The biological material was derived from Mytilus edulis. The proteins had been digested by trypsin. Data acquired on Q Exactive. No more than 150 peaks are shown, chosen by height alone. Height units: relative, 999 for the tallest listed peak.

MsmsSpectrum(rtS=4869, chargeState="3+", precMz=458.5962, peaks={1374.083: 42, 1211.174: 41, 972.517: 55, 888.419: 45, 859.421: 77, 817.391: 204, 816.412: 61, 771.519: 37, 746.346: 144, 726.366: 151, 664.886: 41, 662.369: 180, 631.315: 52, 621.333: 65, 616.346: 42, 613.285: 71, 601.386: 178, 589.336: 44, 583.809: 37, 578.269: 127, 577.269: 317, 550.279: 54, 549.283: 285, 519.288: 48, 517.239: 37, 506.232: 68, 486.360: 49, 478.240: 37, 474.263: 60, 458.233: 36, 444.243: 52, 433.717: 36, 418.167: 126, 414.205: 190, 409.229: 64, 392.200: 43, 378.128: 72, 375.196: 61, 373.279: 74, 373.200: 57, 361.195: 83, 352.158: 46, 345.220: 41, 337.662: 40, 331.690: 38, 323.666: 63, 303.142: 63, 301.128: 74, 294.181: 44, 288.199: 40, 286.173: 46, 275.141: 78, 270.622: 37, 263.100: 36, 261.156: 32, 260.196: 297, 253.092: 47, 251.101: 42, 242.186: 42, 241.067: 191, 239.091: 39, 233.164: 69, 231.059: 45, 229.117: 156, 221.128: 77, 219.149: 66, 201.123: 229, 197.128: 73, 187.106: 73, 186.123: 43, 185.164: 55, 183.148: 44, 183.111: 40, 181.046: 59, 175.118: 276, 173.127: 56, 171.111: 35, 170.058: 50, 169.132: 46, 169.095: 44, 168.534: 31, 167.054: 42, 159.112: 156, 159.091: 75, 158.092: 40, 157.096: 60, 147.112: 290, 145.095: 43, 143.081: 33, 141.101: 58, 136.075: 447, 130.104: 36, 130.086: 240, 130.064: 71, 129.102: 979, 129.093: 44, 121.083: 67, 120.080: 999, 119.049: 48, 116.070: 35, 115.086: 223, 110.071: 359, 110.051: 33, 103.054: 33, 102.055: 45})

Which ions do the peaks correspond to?
* 115.086 = a2
* 129.102 = y1-H2O
* 130.086 = y1-NH3
* 130.104 = y1-H2O M+1
* 136.075 = imm(Y)
* 143.081 = b2
* 147.112 = y1
* 242.186 = y2-H2O
* 260.196 = y2
* 337.662 = b6++
* 373.279 = y3
* 414.205 = b4
* 486.360 = y4
* 506.232 = int. ADRY
* 549.283 = b10-NH3++
* 577.269 = b5
* 578.269 = b5 M+1
* 601.386 = y5
* 616.346 = y10++
* 888.419 = b8

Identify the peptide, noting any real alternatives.
AADRYPVDIIIK, confident, 99%

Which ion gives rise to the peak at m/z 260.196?
m/z: 260.196 | Ion: y2 | Description: the last 2 residues (IK), charge 1+